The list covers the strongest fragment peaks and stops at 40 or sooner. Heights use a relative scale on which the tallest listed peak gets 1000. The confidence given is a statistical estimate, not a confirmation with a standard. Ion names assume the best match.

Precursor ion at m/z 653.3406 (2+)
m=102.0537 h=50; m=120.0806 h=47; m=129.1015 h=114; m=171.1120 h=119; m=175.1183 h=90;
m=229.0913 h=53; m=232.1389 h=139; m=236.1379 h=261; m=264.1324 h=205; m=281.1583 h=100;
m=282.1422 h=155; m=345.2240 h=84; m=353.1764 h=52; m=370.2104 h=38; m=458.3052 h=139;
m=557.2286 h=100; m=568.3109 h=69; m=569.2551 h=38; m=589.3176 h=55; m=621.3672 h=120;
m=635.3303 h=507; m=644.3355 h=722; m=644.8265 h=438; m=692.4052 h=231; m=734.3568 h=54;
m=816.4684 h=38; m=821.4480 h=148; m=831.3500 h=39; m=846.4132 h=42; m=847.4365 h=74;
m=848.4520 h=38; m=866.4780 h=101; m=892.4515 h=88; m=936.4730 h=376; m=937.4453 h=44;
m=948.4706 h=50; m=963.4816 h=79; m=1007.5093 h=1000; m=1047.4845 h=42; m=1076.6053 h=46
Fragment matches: y9 = 1007.51, precursor-H2O^2 = 644.34, precursor-NH3^2 = 644.83, y8 = 936.47, y6 = 692.41, b2-NH3 = 282.14, y7 = 821.45, y4 = 458.31, y2 = 232.14, y5 = 621.37, internal-IG = 171.11, b2-H2O = 281.16, y1 = 175.12, y3 = 345.22, y10^2 = 568.31, b3-NH3 = 353.18, Imm-E = 102.05, b7-NH3 = 831.35, b3 = 370.21
Shortlist: {"[Acetyl]-QKADEAYLIGR": "very strong"}
Modified residues: acetylation on the N-terminus | Elemental formula: C57H92N16O19 | Mass error: -4.5 ppm | From protein: Pyruvate carboxylase, mitochondrial (PC, P11498) | Position in protein: 78-88 | Taxon: Homo sapiens | Neutral mass: 1304.667 Da | Residues whose order the peaks leave open: none

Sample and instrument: The specimen is from Homo sapiens. For digestion, trypsin was used. Ions fragmented via HCD.